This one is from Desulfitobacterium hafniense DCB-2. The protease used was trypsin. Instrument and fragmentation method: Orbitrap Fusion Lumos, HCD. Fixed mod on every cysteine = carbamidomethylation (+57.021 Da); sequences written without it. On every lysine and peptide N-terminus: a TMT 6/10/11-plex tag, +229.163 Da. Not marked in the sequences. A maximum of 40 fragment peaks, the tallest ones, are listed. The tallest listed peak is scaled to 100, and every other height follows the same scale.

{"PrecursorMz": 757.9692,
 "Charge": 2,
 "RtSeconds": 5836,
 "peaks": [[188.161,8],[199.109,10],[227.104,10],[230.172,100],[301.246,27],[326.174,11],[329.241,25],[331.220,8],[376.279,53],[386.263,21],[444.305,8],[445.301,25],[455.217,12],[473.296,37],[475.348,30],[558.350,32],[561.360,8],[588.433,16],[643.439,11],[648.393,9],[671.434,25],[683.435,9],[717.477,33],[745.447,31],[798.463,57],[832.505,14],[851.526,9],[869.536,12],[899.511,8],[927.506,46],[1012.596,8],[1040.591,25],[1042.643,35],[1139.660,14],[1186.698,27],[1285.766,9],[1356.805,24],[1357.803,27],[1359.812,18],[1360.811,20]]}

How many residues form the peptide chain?
The peptide has 10 residues.

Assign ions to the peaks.
intact tag at 230.172 | b6 at 798.463 | y1 at 376.279 | b7 at 927.506 | b3 at 473.296 | y7 at 1042.643 | y4 at 717.477 | y2 at 475.348 | y9 at 1186.698 | a1 at 301.246 | a3 at 445.301 | b1 at 329.241 | b8 at 1040.591 | b2 at 386.263 | y3 at 588.433 | b9 at 1139.660 | y5 at 832.505 | int. PLDE at 455.217 | int. PLD at 326.174 | b5 at 683.435 | a7 at 899.511 | a8 at 1012.596

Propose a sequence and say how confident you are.
* VGSPLDEIVK: confident

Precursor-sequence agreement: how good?
Theoretical m/z 757.9633; mass error +7.7 ppm.